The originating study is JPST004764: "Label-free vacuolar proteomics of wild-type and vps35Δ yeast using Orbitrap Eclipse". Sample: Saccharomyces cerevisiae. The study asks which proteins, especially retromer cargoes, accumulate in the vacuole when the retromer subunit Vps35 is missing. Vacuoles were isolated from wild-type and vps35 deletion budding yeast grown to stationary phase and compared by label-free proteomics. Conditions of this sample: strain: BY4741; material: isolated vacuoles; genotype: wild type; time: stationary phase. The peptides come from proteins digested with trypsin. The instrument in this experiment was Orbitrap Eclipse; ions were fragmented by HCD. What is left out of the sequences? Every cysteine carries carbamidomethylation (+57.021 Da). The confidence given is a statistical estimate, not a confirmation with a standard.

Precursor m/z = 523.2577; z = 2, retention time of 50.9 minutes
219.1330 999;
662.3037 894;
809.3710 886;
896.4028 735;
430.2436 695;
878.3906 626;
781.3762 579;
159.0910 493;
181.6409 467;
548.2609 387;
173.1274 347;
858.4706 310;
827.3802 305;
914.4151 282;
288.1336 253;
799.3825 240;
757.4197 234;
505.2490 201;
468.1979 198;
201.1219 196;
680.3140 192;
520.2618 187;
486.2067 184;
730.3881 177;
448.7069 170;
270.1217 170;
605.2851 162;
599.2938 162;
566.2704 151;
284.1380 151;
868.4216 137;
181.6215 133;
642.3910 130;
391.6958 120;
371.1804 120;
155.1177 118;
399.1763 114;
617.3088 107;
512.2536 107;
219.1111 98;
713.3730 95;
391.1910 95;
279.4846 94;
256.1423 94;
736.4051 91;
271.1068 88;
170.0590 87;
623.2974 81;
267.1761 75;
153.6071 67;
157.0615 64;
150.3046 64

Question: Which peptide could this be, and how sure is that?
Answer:
1. EWIHGGFSL: 99%

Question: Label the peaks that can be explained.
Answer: imm(W) 159.09; y2-H2O+ 201.12; y2+ 219.13; a2+ 288.13; internal HGGF 399.18; b8-H2O++ 448.71; b4-H2O+ 548.26; b4+ 566.27; y6-H2O+ 599.29; b5-H2O+ 605.29; y6+ 617.31; b5+ 623.30; b6-H2O+ 662.30; b6+ 680.31; y7+ 730.39; a7+ 799.38; b7-H2O+ 809.37; b7+ 827.38; b8-H2O+ 896.40; b8+ 914.42